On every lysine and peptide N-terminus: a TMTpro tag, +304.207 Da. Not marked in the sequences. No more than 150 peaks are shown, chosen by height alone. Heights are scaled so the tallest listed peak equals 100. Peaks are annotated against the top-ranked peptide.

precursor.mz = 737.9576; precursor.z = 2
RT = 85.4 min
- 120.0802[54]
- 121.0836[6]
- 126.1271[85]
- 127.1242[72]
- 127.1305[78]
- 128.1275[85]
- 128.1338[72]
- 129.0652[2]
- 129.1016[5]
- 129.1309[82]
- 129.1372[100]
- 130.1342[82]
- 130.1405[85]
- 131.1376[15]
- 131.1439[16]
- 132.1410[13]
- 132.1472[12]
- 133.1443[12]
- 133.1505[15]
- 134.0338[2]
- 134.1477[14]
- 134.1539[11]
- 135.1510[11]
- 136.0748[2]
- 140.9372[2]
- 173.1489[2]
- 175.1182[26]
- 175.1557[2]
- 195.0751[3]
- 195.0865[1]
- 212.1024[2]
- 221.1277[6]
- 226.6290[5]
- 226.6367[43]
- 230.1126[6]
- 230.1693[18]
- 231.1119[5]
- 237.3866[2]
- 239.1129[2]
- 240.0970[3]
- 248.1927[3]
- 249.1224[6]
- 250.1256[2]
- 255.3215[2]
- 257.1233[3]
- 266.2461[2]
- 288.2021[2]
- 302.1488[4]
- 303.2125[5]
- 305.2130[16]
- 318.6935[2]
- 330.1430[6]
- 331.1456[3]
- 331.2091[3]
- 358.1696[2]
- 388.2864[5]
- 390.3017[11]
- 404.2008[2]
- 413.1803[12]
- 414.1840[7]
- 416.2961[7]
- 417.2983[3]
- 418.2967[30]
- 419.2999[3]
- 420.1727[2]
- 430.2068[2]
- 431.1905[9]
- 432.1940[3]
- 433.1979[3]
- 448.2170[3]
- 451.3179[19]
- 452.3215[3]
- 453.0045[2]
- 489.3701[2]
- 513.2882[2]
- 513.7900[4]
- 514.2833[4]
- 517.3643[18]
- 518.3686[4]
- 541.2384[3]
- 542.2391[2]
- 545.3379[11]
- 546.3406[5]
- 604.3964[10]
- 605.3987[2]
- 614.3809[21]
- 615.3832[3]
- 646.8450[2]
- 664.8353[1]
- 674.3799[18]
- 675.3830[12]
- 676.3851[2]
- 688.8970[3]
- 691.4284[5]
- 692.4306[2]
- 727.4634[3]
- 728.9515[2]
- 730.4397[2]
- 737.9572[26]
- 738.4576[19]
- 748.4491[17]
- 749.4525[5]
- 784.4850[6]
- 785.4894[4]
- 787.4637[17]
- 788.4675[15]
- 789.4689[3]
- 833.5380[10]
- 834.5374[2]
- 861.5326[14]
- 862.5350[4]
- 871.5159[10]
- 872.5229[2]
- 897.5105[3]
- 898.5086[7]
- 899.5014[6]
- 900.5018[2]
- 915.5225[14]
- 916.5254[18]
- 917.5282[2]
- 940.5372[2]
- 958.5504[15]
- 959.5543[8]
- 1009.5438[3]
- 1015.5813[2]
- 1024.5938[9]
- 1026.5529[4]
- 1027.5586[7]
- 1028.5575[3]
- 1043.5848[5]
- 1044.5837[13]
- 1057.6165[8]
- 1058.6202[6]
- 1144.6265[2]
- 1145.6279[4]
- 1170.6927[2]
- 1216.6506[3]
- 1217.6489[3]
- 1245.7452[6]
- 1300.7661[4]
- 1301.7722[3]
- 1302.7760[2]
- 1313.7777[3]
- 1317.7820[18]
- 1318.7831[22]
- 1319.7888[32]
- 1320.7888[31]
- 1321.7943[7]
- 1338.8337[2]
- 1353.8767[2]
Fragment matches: 129.1372 (tag reporter), 130.1405 (tag reporter), 128.1275 (tag reporter), 126.1271 (tag reporter), 130.1342 (tag reporter), 129.1309 (tag reporter), 127.1305 (tag reporter), 128.1338 (tag reporter), 127.1242 (tag reporter), 418.2967 (b1+), 737.9572 (parent++), 614.3809 (y2+), 738.4576 (parent++ M+1), 451.3179 (y1+), 517.3643 (b2+), 748.4491 (b5+), 305.2130 (intact tag), 131.1439 (tag reporter), 958.5504 (y6+), 131.1376 (tag reporter), 133.1505 (tag reporter), 134.1477 (tag reporter), 861.5326 (b6+), 132.1410 (tag reporter), 133.1443 (tag reporter), 132.1472 (tag reporter), 390.3017 (a1+), 134.1539 (tag reporter), 135.1510 (tag reporter), 871.5159 (y5+), 833.5380 (a6+), 604.3964 (b3+), 1024.5938 (b7+), 959.5543 (y6+ M+1), 1057.6165 (y7+), 1058.6202 (y7+ M+1), 784.4850 (y4+), 691.4284 (b4+), 749.4525 (b5+ M+1), 518.3686 (b2+ M+1), 862.5350 (b6+ M+1), 785.4894 (y4+ M+1), 419.2999 (b1+ M+1), 452.3215 (y1+ M+1), 615.3832 (y2+ M+1), 727.4634 (y3+), 136.0748 (immonium Y), 872.5229 (y5+ M+1), 940.5372 (y6-H2O+), 489.3701 (a2+), 730.4397 (b5-H2O+), 605.3987 (b3+ M+1), 834.5374 (a6+ M+1), 728.9515 (parent-H2O++), 692.4306 (b4+ M+1)
Peptide candidates:
1. LVSSGIYK [almost certain, 99%]
Modified residues: only the fixed ones
Formula: C56[13C]14H117N11[15N]4O18
Theoretical neutral mass: 1473.9052 Da
Share of listed intensity explained: 65%
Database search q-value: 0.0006
Protein match: Anoctamin-6 (Ano6, Q6P9J9)
Organism: Mus musculus
Order taken from the database: none

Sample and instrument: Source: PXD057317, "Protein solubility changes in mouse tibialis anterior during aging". The sample was taken from Mus musculus. Sample conditions: material: tibialis anterior muscle; fraction: 30. Enzyme: trypsin. Spectra were recorded on Orbitrap Exploris 480 using HCD fragmentation.